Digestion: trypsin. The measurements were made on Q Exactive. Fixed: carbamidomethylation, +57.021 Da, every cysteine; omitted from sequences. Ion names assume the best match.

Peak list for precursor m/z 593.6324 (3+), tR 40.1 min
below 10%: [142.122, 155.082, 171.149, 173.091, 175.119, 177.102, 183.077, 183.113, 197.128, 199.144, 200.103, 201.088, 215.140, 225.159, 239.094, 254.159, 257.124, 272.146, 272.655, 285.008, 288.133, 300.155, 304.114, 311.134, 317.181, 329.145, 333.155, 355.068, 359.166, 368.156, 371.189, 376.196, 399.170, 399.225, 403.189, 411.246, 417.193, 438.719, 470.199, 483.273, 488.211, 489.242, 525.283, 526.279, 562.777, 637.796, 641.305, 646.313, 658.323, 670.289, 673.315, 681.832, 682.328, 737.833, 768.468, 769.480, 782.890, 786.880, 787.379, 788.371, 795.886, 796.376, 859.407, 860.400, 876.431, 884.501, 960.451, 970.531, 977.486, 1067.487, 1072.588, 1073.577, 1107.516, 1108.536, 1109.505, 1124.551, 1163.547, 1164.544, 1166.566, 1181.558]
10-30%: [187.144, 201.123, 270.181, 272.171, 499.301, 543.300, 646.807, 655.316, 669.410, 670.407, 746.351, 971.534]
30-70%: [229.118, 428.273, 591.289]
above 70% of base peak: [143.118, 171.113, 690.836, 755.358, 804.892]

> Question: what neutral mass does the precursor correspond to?
M = (m/z − 1.00728) × 3 = 1777.875 Da.

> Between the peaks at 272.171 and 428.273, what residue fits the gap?
The gap comes to 156.102. The residue that fits is arginine (R), residue mass 156.101.

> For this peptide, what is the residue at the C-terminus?
R, arginine.

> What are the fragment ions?
| m/z | ion |
|---|---|
| 175.119 | y1+ +R |
| 272.171 | y2+ +P |
| 428.273 | y3+ +R |
| 543.300 | y4+ +D |
| 658.323 | y5+ +D |
| 876.431 | y7+ +AF |
| 438.719 | y7++ |
| 977.486 | y8+ +T |
| 489.242 | y8++ |
| 1124.551 | y9+ +F |
| 562.777 | y9++ |
| 591.289 | y10++ +G |
| 655.316 | y11++ +Q |
| 690.836 | y12++ +A |
| 755.358 | y13++ +E |
| 804.892 | y14++ +V |
| 171.113 | b2+ +AV |
| 270.181 | b3+ +V |
| 399.225 | b4+ +E |
| 411.246 | y3-NH3+ |
| 526.279 | y4-NH3+ |
| 641.305 | y5-NH3+ |
| 787.379 | y6-H2O+ |
| 788.371 | y6-NH3+ |
| 859.407 | y7-NH3+ |
| 960.451 | y8-NH3+ |
| 1107.516 | y9-NH3+ |
| 1164.544 | y10-NH3+ |
| 646.313 | y11-H2O++ |
| 646.807 | y11-NH3++ |
| 681.832 | y12-H2O++ |
| 682.328 | y12-NH3++ |
| 746.351 | y13-H2O++ |
| 795.886 | y14-H2O++ |
| 796.376 | y14-NH3++ |
| 143.118 | a2+ |
| 155.082 | internal TA-H2O |
| 171.149 | internal VV-CO |
| 173.091 | internal TA |
| 183.077 | internal EA-H2O |
| 199.144 | internal VV |
| 200.103 | internal AQ |
| 201.088 | internal EA |
| 201.123 | internal VE-CO |
| 229.118 | internal VE |
| 257.124 | internal AQG |
| 300.155 | internal VEA |
| 311.134 | internal EAQ-H2O |
| 329.145 | internal EAQ |
| 333.155 | internal QGF |

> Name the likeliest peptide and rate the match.
AVVEAQGFTAFDDRPR, 0.99